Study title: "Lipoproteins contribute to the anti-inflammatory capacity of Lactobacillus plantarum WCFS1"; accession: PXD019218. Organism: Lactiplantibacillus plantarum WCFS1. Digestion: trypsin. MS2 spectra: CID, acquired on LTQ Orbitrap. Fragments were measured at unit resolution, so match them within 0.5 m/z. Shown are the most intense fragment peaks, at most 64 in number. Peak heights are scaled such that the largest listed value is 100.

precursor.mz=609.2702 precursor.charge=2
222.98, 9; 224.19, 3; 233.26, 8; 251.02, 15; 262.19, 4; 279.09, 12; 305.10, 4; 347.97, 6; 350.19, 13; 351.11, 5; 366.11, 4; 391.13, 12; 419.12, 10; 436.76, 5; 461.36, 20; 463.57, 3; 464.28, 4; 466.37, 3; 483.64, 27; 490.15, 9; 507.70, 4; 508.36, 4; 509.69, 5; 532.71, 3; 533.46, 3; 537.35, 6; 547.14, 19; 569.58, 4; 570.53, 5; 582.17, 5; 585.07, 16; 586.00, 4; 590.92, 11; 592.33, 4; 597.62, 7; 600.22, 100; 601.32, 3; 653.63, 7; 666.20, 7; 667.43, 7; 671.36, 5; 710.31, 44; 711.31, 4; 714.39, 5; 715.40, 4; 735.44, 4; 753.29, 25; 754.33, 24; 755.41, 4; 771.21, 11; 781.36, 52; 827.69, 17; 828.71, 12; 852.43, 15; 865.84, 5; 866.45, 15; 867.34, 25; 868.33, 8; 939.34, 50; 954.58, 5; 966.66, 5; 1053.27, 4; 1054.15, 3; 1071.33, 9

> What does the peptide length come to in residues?
11 amino acid residues.

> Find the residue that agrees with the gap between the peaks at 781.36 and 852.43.
The two peaks differ by 71.07; this matches alanine (A), residue mass 71.04.

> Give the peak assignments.
547.14 = y5 | 710.31 = y6 | 781.36 = y7 | 391.13 = y7++ | 852.43 = y8 | 939.34 = y9 | 279.09 = b2 | 366.11 = b3 | 671.36 = b6 | 1071.33 = b10 | 461.36 = y9-H2O++ | 419.12 = b4-H2O | 490.15 = b5-H2O | 251.02 = a2 | 600.22 = precursor-H2O++ | 711.31 = y6 13C

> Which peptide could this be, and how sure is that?
YDSAAYDDAVK
Chance of being right: 99%

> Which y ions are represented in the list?
y5, y6, y7, y8 and y9.